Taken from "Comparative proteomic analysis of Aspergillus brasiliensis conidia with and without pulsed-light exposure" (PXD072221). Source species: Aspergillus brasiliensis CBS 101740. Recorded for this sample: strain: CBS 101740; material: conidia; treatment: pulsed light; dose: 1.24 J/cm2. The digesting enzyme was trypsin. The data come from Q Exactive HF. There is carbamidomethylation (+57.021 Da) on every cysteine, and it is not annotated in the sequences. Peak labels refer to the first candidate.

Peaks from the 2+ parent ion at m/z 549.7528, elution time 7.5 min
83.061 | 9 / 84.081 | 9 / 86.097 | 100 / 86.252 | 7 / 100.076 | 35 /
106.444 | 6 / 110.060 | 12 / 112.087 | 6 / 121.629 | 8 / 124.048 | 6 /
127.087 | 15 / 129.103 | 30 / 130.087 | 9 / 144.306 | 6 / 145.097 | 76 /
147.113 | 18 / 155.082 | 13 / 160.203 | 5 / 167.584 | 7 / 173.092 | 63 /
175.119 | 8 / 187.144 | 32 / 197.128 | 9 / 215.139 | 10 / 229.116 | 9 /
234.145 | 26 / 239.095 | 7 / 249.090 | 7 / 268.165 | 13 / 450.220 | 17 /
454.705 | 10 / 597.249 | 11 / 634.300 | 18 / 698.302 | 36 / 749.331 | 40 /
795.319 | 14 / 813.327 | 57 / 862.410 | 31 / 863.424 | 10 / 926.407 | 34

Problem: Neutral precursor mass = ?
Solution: With 1.00728 as the proton mass, (m/z − 1.00728) × 2 = 1097.491 Da.

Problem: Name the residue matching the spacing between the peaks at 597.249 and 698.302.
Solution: The interval measures 101.053 and matches threonine (T), residue mass 101.048.

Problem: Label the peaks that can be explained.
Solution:
84.081  imm. K-NH3
86.097  imm. L/I
129.103  y1-H2O
130.087  y1-NH3
145.097  a2
147.113  y1
155.082  b2-H2O
173.092  b2
187.144  internal-TL-CO
197.128  internal-TL-H2O
215.139  internal-TL
229.116  internal-LD
234.145  y2
249.090  internal-TM[+15.9949]
268.165  b3-H2O
450.220  y4
454.705  y8-H2O^2+
597.249  y5
634.300  y6-CH4SO
698.302  y6
749.331  y7-CH4SO
795.319  y7-H2O
813.327  y7
862.410  y8-CH4SO
926.407  y8

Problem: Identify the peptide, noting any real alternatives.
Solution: ATLDTM[+15.9949]SESK
Est. probability: 99%

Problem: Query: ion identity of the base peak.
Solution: m/z 86.097 is labelled imm. L/I, which refers to the immonium ion of leucine or isoleucine.

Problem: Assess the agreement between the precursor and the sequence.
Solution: By calculation the m/z is 549.7528, which means an error of 0.0 ppm.

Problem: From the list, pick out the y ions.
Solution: y1, y2, y4, y5, y6, y7 and y8.

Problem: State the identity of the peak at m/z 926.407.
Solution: The ion at m/z 926.407 is y8, corresponding to the last 8 residues (LDTMSESK), charge 1+.